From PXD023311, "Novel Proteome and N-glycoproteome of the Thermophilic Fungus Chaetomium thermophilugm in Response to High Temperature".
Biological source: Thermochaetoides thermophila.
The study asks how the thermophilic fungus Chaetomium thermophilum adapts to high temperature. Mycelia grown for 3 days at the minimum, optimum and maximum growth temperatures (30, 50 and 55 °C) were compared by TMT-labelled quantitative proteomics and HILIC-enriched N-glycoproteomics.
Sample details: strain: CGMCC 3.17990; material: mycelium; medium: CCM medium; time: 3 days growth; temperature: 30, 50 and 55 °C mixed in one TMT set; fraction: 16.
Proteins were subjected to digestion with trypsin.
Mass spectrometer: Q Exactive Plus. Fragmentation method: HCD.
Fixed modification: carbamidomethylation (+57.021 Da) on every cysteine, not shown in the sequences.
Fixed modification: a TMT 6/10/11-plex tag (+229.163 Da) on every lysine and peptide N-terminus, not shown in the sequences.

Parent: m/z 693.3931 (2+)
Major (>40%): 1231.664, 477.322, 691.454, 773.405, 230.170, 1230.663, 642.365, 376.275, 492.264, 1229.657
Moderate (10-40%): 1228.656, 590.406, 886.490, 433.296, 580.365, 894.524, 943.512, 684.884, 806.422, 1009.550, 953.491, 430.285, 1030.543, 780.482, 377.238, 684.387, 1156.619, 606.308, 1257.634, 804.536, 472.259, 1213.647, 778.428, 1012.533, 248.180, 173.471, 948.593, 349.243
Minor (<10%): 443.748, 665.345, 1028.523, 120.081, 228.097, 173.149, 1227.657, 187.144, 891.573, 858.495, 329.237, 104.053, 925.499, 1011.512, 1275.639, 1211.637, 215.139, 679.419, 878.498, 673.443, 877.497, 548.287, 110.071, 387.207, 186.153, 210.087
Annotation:
376.275,y1
433.296,y2
580.365,y3
780.482,y5
894.524,y6
1009.550,y7
377.238,b1
492.264,b2
606.308,b3
806.422,b5
953.491,b6
877.497,y6-NH3
349.243,a1
778.428,a5
925.499,a6
684.387,precursor-H2O++
684.884,precursor-NH3++
120.081,Imm-F
230.170,tag ion
878.498,y6-NH3 M+1
Peptide candidates:
1) FDNSLFGK: high, 99%
PTMs: only the fixed ones; Formula: C59[13C]8H102N12[15N]2O17; Intensity explained: 34%; Source protein: Poly [ADP-ribose] polymerase (CTHT_0050720, G0SD40); Location: 552-559; Measured neutral mass: 1384.772 Da
Likely co-fragmented peptide: VTPDMLGSTGSITITK, charge 3, m/z 693.73; its peaks: b2 430.285, y2 477.322, y3 590.406, b4 642.365, y4 691.454, b5 773.405, y5 804.536, b6 886.490, y6 891.573, b7 943.512, y7 948.593, b8 1030.543, b11 1275.639